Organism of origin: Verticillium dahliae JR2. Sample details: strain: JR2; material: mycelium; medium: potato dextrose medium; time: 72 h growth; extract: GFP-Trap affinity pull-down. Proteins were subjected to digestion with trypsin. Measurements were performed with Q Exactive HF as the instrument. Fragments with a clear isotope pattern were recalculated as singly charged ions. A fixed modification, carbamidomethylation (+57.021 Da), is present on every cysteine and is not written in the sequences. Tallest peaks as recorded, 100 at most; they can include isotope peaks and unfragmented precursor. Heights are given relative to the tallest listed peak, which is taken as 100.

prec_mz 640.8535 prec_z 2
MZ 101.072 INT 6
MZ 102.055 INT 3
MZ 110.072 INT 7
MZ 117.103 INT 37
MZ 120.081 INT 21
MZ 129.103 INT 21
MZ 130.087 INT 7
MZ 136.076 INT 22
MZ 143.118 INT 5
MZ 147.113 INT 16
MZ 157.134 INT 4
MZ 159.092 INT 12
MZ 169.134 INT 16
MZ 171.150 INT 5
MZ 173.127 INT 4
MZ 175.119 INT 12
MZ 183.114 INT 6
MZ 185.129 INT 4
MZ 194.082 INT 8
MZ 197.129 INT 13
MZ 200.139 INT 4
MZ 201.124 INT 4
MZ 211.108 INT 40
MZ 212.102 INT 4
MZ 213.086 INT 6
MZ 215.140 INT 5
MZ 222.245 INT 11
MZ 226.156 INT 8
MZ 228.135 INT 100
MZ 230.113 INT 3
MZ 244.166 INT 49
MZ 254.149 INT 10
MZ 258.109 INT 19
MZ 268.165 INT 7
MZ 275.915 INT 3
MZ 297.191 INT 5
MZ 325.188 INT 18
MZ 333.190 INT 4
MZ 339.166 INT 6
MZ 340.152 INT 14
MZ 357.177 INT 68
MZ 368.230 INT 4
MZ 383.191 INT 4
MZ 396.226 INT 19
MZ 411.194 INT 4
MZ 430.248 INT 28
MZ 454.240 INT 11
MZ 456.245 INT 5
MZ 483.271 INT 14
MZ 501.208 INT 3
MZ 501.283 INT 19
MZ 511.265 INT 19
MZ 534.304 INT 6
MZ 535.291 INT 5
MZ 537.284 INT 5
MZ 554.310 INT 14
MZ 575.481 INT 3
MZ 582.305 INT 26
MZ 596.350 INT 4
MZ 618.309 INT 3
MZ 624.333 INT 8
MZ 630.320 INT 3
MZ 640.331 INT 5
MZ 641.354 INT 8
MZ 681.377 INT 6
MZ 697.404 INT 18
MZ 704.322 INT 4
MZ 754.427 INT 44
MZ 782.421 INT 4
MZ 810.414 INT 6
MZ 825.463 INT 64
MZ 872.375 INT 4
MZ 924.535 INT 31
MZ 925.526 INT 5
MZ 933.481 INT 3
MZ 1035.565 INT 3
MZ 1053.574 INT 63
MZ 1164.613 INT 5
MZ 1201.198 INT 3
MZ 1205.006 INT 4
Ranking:
1. VQEVAGPVAWPK | 99%
Mods: none
Calculated monoisotopic mass: 1279.6925 Da
Precursor error: -0.0 ppm
Backbone bonds with an ion: 9 of 11
Neutral mass: 1279.692 Da
Peak annotations:
101.072 → imm(Q)
102.055 → imm(E)
129.103 → y1-H2O
130.087 → y1-NH3
147.113 → y1
159.092 → imm(W)
169.134 → internal-PV-CO
197.129 → internal-PV
200.139 → a2
211.108 → b2-NH3
226.156 → y2-H2O
228.135 → b2
230.113 → internal-QE-CO
244.166 → y2
254.149 → internal-GPV
258.109 → internal-QE
268.165 → internal-PVA
325.188 → internal-VAGP
339.166 → b3-H2O
340.152 → b3-NH3
357.177 → b3
430.248 → y3
456.245 → b4
483.271 → y4-H2O
501.283 → y4
697.404 → y6
754.427 → y7
825.463 → y8
924.535 → y9
1035.565 → y10-H2O
1053.574 → y10
1164.613 → y11-NH3